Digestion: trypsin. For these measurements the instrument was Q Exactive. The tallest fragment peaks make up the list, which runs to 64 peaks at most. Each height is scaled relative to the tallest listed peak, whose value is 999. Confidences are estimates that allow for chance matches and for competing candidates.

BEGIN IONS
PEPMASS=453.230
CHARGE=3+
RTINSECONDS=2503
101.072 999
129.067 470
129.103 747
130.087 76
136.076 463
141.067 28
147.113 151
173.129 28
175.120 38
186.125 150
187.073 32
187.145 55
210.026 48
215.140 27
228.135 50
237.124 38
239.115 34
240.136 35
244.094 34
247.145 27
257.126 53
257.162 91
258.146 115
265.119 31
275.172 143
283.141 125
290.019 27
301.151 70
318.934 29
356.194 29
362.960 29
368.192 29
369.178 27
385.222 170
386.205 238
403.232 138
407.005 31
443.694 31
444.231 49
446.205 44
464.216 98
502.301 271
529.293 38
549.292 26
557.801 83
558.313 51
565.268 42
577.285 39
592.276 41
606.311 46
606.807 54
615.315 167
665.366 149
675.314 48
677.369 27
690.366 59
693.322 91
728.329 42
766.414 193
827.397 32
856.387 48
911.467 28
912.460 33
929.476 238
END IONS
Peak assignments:
147.113 → y1
275.172 → y2
403.232 → y3
502.301 → y4
665.366 → y5
766.414 → y6
929.476 → y7
529.293 → y8(2+)
557.801 → y9(2+)
615.315 → y10(2+)
129.067 → b2
244.094 → b3
592.276 → b6
693.322 → b7
856.387 → b8
129.103 → y1-H2O
130.087 → y1-NH3
257.162 → y2-H2O
258.146 → y2-NH3
385.222 → y3-H2O
386.205 → y3-NH3
911.467 → y7-H2O
549.292 → y9-NH3(2+)
606.311 → y10-H2O(2+)
606.807 → y10-NH3(2+)
675.314 → b7-H2O
101.072 → a2
186.125 → internal GK
187.073 → internal AD
228.135 → internal VQ
237.124 → internal YT-CO
257.126 → internal QQ
265.119 → internal YT
301.151 → internal DGK
356.194 → internal VQQ
464.216 → internal DGKY
136.076 → Y immonium
Candidate: GADGKYTYVQQK - near certain
Calculated mass: 1356.6674 Da
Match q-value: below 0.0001